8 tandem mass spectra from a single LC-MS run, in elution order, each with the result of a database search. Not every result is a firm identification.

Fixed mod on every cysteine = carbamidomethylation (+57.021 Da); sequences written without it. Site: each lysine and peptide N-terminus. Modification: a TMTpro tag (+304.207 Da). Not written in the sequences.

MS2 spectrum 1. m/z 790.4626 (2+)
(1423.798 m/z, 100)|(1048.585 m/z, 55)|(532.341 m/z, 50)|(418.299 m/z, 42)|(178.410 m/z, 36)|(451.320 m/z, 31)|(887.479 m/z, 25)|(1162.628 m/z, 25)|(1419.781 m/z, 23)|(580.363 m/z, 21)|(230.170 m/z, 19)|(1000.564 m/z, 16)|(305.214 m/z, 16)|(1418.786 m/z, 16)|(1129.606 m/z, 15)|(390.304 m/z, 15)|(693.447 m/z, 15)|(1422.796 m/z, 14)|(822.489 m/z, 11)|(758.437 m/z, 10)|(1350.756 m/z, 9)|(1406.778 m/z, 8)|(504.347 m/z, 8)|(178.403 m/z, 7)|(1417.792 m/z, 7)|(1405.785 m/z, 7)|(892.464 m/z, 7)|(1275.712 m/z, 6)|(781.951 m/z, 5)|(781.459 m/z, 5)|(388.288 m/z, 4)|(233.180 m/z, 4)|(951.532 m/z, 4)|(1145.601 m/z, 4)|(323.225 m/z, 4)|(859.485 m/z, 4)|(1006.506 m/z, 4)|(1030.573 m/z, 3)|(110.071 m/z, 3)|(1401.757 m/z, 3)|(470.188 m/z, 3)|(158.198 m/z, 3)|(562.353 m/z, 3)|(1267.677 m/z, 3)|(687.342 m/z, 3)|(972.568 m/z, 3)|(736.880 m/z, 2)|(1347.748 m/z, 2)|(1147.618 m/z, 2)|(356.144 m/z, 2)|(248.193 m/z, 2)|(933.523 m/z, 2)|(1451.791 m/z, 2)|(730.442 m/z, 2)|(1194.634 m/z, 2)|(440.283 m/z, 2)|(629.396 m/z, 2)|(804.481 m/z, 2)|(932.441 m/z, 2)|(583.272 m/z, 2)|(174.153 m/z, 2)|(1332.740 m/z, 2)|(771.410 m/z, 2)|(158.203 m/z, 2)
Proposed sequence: GVAPEEIEK
Chance of being right: 0.70
Lower-ranked matches: none in contention
Marked peaks:
- 305.214: tag ion
- 356.144: internal PEE
- 451.320: y1+
- 504.347: a3+
- 532.341: b3+
- 562.353: y2-H2O+
- 580.363: y2+
- 629.396: b4+
- 693.447: y3+
- 730.442: a5+
- 758.437: b5+
- 781.459: p-H2O++
- 781.951: p-NH3++
- 804.481: y4-H2O+
- 822.489: y4+
- 859.485: a6+
- 887.479: b6+
- 933.523: y5-H2O+
- 951.532: y5+
- 972.568: a7+
- 1000.564: b7+
- 1030.573: y6-H2O+
- 1048.585: y6+
- 1129.606: b8+

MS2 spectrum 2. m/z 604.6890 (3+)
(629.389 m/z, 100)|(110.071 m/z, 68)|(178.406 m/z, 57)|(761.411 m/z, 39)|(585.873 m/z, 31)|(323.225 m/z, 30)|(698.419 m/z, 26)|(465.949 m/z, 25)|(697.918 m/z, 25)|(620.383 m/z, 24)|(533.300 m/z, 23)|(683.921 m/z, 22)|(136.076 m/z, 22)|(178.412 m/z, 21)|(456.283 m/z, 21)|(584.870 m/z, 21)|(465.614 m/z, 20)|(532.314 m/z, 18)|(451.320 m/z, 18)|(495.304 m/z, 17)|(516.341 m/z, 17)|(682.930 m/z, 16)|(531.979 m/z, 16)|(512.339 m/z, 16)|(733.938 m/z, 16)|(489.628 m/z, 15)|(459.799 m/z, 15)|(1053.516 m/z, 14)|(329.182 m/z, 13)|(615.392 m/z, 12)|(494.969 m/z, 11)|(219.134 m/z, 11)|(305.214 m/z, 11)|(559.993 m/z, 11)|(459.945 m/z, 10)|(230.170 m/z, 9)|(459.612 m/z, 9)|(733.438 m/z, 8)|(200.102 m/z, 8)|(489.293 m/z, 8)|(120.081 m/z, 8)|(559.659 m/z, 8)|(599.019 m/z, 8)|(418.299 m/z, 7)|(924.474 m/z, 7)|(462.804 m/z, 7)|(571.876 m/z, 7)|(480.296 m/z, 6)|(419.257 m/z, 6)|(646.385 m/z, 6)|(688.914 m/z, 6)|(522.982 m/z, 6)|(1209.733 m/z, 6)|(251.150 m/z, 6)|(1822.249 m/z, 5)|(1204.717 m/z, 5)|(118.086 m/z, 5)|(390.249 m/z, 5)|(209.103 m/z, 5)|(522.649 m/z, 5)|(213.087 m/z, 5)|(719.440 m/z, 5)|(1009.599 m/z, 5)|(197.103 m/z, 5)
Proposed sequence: unknown

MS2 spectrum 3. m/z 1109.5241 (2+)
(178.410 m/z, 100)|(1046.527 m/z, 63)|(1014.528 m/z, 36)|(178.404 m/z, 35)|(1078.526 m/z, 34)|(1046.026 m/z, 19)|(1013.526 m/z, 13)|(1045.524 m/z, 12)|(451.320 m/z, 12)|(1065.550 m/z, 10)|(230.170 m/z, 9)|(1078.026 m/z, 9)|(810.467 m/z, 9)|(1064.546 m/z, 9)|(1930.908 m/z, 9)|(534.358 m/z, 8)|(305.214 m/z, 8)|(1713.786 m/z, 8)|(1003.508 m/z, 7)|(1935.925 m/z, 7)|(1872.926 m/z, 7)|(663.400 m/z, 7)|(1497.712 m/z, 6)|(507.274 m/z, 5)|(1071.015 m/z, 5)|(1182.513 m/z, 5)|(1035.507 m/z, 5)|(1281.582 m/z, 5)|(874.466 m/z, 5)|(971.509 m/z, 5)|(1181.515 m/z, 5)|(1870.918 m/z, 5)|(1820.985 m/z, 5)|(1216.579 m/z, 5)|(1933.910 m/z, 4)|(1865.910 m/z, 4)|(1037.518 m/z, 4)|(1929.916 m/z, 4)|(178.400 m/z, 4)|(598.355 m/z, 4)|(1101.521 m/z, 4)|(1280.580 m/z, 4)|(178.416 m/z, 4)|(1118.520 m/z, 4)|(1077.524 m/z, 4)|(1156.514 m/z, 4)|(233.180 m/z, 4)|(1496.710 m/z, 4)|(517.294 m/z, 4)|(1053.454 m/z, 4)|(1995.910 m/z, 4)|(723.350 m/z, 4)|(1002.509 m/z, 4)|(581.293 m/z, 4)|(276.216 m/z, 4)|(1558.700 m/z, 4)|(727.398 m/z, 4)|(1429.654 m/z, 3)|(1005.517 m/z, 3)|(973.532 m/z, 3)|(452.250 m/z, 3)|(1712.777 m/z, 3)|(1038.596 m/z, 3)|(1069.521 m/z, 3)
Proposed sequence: no reliable match

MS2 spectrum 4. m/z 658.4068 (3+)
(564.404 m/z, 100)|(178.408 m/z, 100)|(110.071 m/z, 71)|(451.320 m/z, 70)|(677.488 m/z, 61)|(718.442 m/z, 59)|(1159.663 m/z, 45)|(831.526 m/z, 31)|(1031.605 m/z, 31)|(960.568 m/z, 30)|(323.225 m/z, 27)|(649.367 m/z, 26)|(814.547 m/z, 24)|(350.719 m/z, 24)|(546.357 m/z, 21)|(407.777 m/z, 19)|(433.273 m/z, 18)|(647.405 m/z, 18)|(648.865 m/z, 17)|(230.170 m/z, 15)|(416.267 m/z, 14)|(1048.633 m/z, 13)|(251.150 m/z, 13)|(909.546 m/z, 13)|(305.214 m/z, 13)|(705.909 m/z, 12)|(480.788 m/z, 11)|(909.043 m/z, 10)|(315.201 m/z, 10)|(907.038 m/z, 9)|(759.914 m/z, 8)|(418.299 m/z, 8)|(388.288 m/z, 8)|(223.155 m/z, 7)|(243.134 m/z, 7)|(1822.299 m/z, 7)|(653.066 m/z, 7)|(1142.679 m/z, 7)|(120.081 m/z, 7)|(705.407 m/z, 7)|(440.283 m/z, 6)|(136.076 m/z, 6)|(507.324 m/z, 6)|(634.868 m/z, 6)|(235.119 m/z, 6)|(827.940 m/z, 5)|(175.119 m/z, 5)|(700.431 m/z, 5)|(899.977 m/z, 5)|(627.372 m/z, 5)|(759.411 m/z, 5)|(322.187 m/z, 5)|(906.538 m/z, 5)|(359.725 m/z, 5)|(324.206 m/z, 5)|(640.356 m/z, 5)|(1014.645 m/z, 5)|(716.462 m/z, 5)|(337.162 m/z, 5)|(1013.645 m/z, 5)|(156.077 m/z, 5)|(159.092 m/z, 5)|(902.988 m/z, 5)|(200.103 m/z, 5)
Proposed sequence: not identified

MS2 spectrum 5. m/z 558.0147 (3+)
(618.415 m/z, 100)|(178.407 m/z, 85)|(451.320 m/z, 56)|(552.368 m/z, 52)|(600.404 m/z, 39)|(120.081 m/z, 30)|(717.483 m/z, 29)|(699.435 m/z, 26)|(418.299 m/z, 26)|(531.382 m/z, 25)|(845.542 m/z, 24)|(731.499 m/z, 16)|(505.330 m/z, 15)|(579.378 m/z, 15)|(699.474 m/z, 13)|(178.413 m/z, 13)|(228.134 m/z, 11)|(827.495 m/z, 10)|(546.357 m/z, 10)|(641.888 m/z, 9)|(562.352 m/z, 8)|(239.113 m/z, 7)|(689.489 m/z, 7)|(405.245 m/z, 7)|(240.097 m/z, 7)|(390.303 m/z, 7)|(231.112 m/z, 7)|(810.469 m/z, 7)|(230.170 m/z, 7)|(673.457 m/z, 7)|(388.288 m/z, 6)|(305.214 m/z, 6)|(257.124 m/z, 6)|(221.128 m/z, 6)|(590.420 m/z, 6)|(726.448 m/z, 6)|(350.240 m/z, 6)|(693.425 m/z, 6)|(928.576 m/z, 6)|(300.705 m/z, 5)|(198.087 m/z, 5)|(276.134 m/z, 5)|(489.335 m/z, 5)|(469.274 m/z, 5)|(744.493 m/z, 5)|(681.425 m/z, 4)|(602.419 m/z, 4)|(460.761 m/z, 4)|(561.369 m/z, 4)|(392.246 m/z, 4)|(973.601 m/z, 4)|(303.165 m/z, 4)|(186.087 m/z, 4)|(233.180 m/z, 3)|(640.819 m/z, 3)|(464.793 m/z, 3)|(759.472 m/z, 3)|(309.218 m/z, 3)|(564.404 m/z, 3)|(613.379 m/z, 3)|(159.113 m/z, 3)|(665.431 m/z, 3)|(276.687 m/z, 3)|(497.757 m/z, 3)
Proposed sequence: no reliable match

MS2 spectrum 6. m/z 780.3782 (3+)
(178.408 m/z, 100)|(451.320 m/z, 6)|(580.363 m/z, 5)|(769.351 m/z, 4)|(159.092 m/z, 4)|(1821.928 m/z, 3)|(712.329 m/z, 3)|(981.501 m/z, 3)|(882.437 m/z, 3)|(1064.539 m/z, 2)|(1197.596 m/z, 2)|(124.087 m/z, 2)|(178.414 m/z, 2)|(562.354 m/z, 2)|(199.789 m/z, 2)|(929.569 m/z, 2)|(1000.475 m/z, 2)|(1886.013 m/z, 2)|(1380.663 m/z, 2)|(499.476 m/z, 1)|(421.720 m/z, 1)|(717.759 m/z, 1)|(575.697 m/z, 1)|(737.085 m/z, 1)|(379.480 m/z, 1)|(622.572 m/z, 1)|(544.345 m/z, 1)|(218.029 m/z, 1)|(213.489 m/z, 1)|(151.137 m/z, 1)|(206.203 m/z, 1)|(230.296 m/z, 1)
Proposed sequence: not identified

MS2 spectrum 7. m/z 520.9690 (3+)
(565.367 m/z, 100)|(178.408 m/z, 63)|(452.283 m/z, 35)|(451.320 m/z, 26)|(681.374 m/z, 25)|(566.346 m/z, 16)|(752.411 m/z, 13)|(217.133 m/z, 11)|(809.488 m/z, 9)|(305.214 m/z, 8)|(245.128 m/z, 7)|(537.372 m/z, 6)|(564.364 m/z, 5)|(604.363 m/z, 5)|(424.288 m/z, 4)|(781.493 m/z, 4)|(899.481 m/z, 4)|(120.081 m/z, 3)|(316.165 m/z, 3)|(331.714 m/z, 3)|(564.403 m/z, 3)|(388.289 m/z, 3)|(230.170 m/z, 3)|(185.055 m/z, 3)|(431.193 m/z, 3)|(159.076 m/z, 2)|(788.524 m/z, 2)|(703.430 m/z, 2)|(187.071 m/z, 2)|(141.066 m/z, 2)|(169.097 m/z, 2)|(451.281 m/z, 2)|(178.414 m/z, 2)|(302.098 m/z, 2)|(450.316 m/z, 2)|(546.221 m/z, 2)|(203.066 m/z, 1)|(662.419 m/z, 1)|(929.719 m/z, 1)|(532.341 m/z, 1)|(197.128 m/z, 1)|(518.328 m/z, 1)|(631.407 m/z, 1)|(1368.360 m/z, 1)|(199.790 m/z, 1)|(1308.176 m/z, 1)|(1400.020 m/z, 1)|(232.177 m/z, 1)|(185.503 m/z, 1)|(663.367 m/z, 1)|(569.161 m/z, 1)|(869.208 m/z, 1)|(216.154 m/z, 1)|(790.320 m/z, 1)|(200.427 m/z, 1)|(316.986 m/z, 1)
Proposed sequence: unidentified

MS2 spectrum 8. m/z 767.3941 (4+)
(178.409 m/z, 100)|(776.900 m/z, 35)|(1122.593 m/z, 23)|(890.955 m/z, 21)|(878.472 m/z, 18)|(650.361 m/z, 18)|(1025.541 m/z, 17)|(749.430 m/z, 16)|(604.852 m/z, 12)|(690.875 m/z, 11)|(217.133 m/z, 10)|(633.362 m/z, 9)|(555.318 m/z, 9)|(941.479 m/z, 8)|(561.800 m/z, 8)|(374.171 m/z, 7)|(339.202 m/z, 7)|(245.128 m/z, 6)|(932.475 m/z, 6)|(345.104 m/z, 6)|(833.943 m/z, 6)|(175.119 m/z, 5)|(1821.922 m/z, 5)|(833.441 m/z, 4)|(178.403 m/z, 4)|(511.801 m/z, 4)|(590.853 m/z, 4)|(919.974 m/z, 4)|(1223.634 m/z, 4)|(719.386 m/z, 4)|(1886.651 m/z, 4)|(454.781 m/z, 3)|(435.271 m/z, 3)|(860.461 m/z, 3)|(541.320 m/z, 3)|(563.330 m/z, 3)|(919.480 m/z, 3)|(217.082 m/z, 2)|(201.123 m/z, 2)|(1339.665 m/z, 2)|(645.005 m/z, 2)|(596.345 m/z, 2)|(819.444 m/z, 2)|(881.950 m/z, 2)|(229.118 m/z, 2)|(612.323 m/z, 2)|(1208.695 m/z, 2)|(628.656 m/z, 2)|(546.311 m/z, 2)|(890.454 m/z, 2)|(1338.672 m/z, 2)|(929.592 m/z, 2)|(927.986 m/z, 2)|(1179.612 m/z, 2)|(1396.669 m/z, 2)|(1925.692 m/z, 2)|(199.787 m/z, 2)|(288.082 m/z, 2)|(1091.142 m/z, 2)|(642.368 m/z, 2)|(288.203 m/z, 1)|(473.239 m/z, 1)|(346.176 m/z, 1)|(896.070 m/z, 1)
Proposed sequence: unassigned

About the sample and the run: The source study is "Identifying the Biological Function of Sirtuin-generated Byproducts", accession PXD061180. The biological material was derived from Homo sapiens. Sample details: strain: HCT116; material: cell lysate; extract: soluble fraction after 48-58 °C heat gradient; multiplexed treatments: water control, O-acetyl-ADP-ribose, ADP-ribose, nicotinamide, NAD, AMP (1 mM each). Enzymatic digestion was performed using trypsin. The peptide ions were fragmented by HCD; the mass spectrometer was Orbitrap Fusion Lumos.